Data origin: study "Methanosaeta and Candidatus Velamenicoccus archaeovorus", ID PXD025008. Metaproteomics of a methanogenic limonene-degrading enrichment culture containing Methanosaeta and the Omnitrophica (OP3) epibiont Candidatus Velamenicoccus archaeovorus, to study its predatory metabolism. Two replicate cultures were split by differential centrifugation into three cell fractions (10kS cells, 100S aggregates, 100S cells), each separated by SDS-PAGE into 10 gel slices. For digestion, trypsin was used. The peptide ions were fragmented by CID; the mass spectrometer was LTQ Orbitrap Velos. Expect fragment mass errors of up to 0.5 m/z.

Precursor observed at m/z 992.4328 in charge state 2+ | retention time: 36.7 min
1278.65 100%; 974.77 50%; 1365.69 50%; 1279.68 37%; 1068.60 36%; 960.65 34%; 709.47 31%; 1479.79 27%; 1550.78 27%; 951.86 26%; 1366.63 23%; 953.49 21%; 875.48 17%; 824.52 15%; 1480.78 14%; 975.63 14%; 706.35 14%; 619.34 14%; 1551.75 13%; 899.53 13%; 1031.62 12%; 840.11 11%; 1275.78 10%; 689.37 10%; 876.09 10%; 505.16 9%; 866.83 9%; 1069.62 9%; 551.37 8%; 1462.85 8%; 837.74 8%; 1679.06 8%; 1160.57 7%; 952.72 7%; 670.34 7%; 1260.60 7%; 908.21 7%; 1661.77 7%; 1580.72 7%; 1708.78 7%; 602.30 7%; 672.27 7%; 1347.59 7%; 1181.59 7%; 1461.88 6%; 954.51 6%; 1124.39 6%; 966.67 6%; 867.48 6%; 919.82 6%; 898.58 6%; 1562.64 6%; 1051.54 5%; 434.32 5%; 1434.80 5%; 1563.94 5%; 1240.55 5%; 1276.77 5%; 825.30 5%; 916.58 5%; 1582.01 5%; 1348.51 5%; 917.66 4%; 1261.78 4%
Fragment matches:
b4: 434.32
b5: 505.16
y4: 551.37
b6-NH3: 602.30
b6: 619.34
b7-NH3: 689.37
b7: 706.35
y6: 709.47
y7: 824.52
y15²⁺: 840.11
y16²⁺: 875.48
b9-H2O: 898.58
b9-NH3: 899.53
b9: 916.58
y8: 953.49
y8 isotope: 954.51
b10: 1031.62
y9-NH3: 1051.54
y9: 1068.60
y9 isotope: 1069.62
b11: 1160.57
y10: 1181.59
y11-H2O: 1260.60
y11-H2O isotope: 1261.78
b12: 1275.78
b12 isotope: 1276.77
y11: 1278.65
y11 isotope: 1279.68
y12: 1365.69
y12 isotope: 1366.63
y13-H2O: 1461.88
y13-NH3: 1462.85
y13: 1479.79
y13 isotope: 1480.78
y14: 1550.78
y14 isotope: 1551.75
b15-H2O: 1562.64
b15: 1580.72
y15-NH3: 1661.77
b16: 1708.78
Match: SM(+15.99)AQANSPLDEDGTFQEK, probability 0.99
PTMs: oxidation on M2; Calculated mass: 1982.8528 Da; Precursor error: -0.9 ppm; Share of listed intensity explained: 71%; Order taken from the database: S1-M2, G13-T14, E17-K18